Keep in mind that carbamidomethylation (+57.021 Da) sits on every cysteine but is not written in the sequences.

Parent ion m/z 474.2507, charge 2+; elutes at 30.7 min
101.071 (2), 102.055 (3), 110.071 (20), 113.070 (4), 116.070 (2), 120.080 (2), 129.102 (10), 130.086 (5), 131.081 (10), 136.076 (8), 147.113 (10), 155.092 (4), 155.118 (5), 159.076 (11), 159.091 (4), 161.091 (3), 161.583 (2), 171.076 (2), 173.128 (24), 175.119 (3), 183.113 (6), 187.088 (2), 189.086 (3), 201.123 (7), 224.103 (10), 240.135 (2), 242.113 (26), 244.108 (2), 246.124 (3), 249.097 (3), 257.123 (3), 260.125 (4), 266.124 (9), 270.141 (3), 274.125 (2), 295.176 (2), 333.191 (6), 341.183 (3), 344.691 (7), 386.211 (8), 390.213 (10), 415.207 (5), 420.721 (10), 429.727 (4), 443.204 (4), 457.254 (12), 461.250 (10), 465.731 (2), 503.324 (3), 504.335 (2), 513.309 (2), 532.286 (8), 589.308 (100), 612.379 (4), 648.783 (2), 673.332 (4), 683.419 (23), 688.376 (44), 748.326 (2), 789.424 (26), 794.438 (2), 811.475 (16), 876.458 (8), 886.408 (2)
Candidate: ASTVGAAGWK
Match probability: 99%
PTMs: none; Formula: C42H66N12O13; Calculated mass: 946.4872 Da; Mass error: -0.4 ppm; Explained intensity: 67%; Bonds covered: 9 of 9; Taxon: Homo sapiens; Observed mass: 946.487 Da; Order not shown by the fragments: none
Identified fragments:
101.071 2 ?
102.055 3 ?
110.071 20 ?
113.070 4 ?
116.070 2 ?
120.080 2 ?
129.102 10 y(1)-H2O
130.086 5 y(1)-NH3
131.081 10 a(2)
136.076 8 ?
147.113 10 y(1)
155.092 4 ?
155.118 5 ?
159.076 11 b(2)
159.091 4 W immonium
161.091 3 int(ST-CO)
161.583 2 ?
171.076 2 int(ST-H2O)
173.128 24 int(TV-CO)
175.119 3 ?
183.113 6 int(TV-H2O)
187.088 2 ?
189.086 3 int(ST)
201.123 7 int(TV)
224.103 10 ?
240.135 2 ?
242.113 26 b(3)-H2O
244.108 2 int(GW)
246.124 3 ?
249.097 3 ?
257.123 3 int(GAAG)
260.125 4 b(3)
266.124 9 ?
270.141 3 ?
274.125 2 ?
295.176 2 ?
333.191 6 y(2)
341.183 3 b(4)-H2O
344.691 7 y(7)++
386.211 8 y(8)-H2O++
390.213 10 y(3)
415.207 5 ?
420.721 10 ?
429.727 4 y(9)-H2O++
443.204 4 ?
457.254 12 ?
461.250 10 y(4)
465.731 2 ?
503.324 3 ?
504.335 2 ?
513.309 2 ?
532.286 8 y(5)
589.308 100 y(6)
612.379 4 ?
648.783 2 ?
673.332 4 ?
683.419 23 ?
688.376 44 y(7)
748.326 2 ?
789.424 26 y(8)
794.438 2 ?
811.475 16 ?
876.458 8 y(9)
886.408 2 ?

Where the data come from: The sample originates from Homo sapiens. For these spectra the fragmentation method was HCD.